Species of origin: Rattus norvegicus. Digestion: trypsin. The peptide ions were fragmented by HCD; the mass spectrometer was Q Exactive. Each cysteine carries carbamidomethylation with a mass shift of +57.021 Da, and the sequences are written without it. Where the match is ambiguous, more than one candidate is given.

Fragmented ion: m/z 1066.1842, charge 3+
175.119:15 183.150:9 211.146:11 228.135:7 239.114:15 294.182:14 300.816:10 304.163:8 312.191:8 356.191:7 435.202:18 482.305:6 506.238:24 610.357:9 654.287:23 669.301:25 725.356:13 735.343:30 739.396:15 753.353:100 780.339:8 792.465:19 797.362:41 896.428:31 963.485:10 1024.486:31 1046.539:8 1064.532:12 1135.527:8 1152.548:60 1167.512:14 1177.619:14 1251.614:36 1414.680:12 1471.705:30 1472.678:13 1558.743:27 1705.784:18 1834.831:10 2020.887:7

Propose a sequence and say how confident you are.
THTQDAVPLTLGQEFSGYVQQVQYAMER
Estimated probability: 99%

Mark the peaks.
ion	m/z
y1 +R	175.119
y2 +E	304.163
y3 +M	435.202
y4 +A	506.238
y5 +Y	669.301
y6 +Q	797.362
y7 +V	896.428
y8 +Q	1024.486
y9 +Q	1152.548
y10 +V	1251.614
y11 +Y	1414.680
y12 +G	1471.705
y13 +S	1558.743
y14 +F	1705.784
y15 +E	1834.831
b2 +TH	239.114
b6	654.287
b7 +V	753.353
b9 +PL	963.485
b10 +T	1064.532
b11 +L	1177.619
y6-NH3	780.339
y9-NH3	1135.527
b7-H2O	735.343
b10-H2O	1046.539
a7	725.356
internal PL-CO	183.150
internal PL	211.146
internal VQ	228.135
internal PLT-H2O	294.182
internal PLT	312.191
internal VQQ	356.191
internal PLTLGQ	610.357